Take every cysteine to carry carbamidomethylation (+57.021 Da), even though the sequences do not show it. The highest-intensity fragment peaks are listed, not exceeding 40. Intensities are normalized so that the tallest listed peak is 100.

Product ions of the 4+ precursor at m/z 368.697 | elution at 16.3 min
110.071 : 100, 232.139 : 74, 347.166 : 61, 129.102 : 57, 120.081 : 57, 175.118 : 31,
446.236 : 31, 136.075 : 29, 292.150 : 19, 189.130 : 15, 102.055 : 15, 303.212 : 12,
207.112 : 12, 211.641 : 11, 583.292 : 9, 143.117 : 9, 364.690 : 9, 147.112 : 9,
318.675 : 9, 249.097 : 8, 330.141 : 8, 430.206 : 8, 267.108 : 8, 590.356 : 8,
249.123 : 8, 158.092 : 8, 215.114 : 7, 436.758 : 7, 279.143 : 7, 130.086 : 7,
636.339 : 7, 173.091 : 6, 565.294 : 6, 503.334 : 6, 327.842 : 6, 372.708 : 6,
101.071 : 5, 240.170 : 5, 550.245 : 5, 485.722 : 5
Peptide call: KKVQEFEHVN(deam)GR (confidence 99%)
Modified residues: deamidation on N10; Calculated monoisotopic mass: 1470.7579 Da; Cleavages seen: 7 of 11; From protein: Chromodomain-helicase-DNA-binding protein 4 (CHD4, Q14839); Observed mass: 1470.759 Da; Residues whose order the peaks leave open: V3-E5, F6-E7
Assignments: y1 175.118; y2 232.139; y3 347.166; y4 446.236; y5 583.292; y5++ 292.150; y7++ 430.206; b2++ 129.102; y1-NH3 158.092; y2-NH3 215.114; y3-NH3 330.141; y8-H2O++ 485.722; y9-NH3++ 550.245; b2-NH3 240.170; int EH-H2O 249.097; int EH 267.108; Imm-Q 101.071; Imm-E 102.055; Imm-H 110.071; Imm-F 120.081

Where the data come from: Taxon: Homo sapiens. Experimental condition: treatment: untreated. Digestion protease: trypsin. Fragmentation by HCD; spectra measured on Orbitrap Exploris 240.